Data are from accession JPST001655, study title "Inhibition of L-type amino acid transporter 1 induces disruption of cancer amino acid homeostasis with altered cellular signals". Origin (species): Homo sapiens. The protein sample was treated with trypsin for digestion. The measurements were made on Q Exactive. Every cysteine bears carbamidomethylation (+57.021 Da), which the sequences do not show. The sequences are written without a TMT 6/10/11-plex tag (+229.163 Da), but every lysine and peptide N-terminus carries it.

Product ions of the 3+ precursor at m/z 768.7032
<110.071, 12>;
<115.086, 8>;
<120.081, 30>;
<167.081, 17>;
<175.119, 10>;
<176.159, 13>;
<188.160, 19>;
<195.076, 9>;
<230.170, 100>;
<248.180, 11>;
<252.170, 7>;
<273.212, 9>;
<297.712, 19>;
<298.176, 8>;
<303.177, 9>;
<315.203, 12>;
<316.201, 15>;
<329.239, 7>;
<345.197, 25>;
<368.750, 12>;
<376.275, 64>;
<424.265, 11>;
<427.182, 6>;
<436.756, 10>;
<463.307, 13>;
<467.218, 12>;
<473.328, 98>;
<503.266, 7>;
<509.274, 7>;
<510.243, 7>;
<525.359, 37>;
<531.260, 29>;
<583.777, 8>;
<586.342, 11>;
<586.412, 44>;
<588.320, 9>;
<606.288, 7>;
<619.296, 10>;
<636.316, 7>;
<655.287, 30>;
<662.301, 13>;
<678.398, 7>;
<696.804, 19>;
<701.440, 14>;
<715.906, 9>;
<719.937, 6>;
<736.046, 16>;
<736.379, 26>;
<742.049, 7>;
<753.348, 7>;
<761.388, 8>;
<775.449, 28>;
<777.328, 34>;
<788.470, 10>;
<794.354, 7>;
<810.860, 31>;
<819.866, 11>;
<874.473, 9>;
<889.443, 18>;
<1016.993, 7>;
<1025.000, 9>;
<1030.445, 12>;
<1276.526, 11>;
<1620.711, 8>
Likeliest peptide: DGEMDRNFDT[Phospho]LDLPK
Estimated confidence: almost certain, 99%
Not ruled out: n/a
Modifications: phosphorylation on T10
Calculated monoisotopic mass: 2303.0911 Da
Source protein: Splicing regulator ARVCF (ARVCF, O00192)
Organism: Homo sapiens
Order taken from the database: G2-E3, N7-D9, T10-L11
Annotation: 376.275: y1, 473.328: y2, 586.412: y3, 701.440: y4, 345.197: b1, 531.260: b3, 662.301: b4, 777.328: b5, 467.218: b6++, 655.287: b9++, 1030.445: b7-NH3, 696.804: b10-H3PO4++, 753.348: b11-H3PO4++, 1620.711: b12-H3PO4, 810.860: b12-H3PO4++, 503.266: a3, 736.046: parent-H3PO4+++, 120.081: imm(F), 230.170: intact tag, 736.379: parent-H3PO4+++ 13C